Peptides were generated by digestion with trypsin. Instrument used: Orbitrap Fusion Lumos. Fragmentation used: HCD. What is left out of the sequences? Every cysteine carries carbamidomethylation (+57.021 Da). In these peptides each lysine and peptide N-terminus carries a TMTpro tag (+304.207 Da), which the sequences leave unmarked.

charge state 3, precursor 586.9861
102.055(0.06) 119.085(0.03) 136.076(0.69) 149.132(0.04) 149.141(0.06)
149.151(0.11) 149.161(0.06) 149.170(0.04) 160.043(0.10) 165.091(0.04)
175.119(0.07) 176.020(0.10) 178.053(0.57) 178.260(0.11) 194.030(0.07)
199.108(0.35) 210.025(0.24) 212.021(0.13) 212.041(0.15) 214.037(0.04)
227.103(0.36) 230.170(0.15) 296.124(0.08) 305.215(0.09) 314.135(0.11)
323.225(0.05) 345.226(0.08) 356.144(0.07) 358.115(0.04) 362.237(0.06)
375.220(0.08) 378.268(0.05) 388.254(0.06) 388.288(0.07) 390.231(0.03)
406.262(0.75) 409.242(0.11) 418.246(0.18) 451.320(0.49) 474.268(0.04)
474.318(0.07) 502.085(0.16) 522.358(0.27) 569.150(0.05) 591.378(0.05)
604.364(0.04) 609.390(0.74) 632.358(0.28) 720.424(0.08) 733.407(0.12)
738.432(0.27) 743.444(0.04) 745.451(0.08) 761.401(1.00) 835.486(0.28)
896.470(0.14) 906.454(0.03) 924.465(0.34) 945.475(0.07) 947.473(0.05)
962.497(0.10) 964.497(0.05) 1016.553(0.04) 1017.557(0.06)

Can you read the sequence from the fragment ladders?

The neutral mass calculated from the precursor m/z 586.9861 and charge 3+ is 1757.936 Da.

The y series goes from the C-terminus, and its starting value is water plus a proton (19.018):
y1 451.320: +432.302 = K(+304.21)
y2 522.358: +71.038 = A
y3 609.390: +87.032 = S
y4 738.432: +129.042 = E
y5 835.486: +97.054 = P
From the last y ion up to MH+: 923.46 = a stretch that the mass alone does not identify

b ladder as read from the N-terminus, with a proton (1.007) as the base:
b1 406.262: +405.255 = T with the terminal +304.21
b3 632.358: +226.096 = tentatively E + P, order unknown
b4 761.401: +129.043 = E
b5 924.465: +163.064 = Y

The steps fix T[226.096 Da]EYPESAK, where a mass stands for residues that they leave open.

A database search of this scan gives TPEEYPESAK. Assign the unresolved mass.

226.096 Da is PE, whose residues add up to 226.095.
The peptide's calculated mass is 1757.933 Da.

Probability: 99%
Fragment assignments: 761.40 b4; 406.26 b1; 609.39 y3; 136.08 imm. Y; 451.32 y1; 227.10 PE internal; 199.11 PE-CO internal; 924.47 b5; 835.49 y5; 632.36 b3; 738.43 y4; 522.36 y2; 418.25 y5++; 896.47 a5; 733.41 a4; 314.14 PES internal; 409.24 y5-H2O++; 305.22 cleaved tag; 720.42 y4-H2O; 296.12 PES-H2O internal; 356.14 PEE internal; 102.06 imm. E; 591.38 y3-H2O; 378.27 a1; 604.36 a3; 906.45 b5-H2O